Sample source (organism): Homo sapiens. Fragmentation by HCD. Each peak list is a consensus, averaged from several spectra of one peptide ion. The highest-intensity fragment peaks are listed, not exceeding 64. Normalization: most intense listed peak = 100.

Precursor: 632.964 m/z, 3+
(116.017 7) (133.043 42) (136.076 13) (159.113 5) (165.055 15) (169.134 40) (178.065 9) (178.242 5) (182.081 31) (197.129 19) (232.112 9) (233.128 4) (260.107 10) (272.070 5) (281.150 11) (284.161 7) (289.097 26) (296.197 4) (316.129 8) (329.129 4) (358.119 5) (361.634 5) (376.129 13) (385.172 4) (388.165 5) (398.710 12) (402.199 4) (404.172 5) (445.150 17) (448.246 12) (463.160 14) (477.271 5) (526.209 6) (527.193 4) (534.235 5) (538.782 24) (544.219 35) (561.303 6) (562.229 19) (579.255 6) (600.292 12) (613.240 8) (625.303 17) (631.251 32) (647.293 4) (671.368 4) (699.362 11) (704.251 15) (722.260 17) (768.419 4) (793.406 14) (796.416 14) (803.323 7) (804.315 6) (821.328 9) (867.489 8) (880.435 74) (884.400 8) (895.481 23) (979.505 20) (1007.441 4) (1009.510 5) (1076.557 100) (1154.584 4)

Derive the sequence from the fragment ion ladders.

For precursor m/z 632.964 and charge 3+: neutral mass 1895.870 Da.

y-ion series, C-terminus onward, starting at 19.018 (water plus a proton):
y1 182.081: +163.063 = Y
y2 281.150: +99.069 = V
y4 477.271: +196.121 = perhaps P + V (order unknown)
y? 793.406: +316.135 = an unassigned stretch
y? 880.435: +87.029 = S
y? 979.505: +99.070 = V
y? 1076.557: +97.052 = P
Beyond the last y ion, up to the whole peptide (MH+): 820.32 = an unassigned stretch

b fragments, read from the N-terminus, starting with one proton (1.007):
b? 289.097: +288.090 = an unassigned stretch
b? 376.129: +87.032 = S
b? 463.160: +87.031 = S
b? 562.229: +99.069 = V
b? 722.260: +160.031 = perhaps C + G (order unknown)
b? 821.328: +99.068 = V

So far the sequence reads (288.090 Da)SSV(160.031 Da)VPVS(316.135 Da)(196.121 Da)VY, with masses in place of the unread parts.

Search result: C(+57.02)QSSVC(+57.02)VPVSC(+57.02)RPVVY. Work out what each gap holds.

C(+57.02)Q accounts for the 288.090 gap (calc. 288.089).
C(+57.02) accounts for the 160.031 gap (calc. 160.031).
C(+57.02)R accounts for the 316.135 gap (calc. 316.132).
PV accounts for the 196.121 gap (calc. 196.121).
Peptide mass: 1895.869 Da (calculated).

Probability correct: 99%
Marked peaks:
- a1+, 133.043
- Y immonium, 136.076
- int VP-CO, 169.134
- y1+, 182.081
- int VP, 197.129
- int VC(+57.02)-CO, 232.112
- int VC(+57.02), 260.107
- b2-NH3+, 272.070
- y2+, 281.150
- int PVS, 284.161
- b2+, 289.097
- int VPV, 296.197
- b3-H2O+, 358.119
- b3+, 376.129
- int QSSV, 402.199
- int SC(+57.02)R, 404.172
- b4-H2O+, 445.150
- b4+, 463.160
- y4+, 477.271
- a5+, 534.235
- y9++, 538.782
- b5-H2O+, 544.219
- b5+, 562.229
- int PVSC(+57.02)R, 600.292
- b6-H2O+, 704.251
- b6+, 722.260
- y6+, 793.406
- b7-H2O+, 803.323
- b7-H2O+ M+1, 804.315
- b7+, 821.328
- y7+, 880.435
- y8+, 979.505
- y9+, 1076.557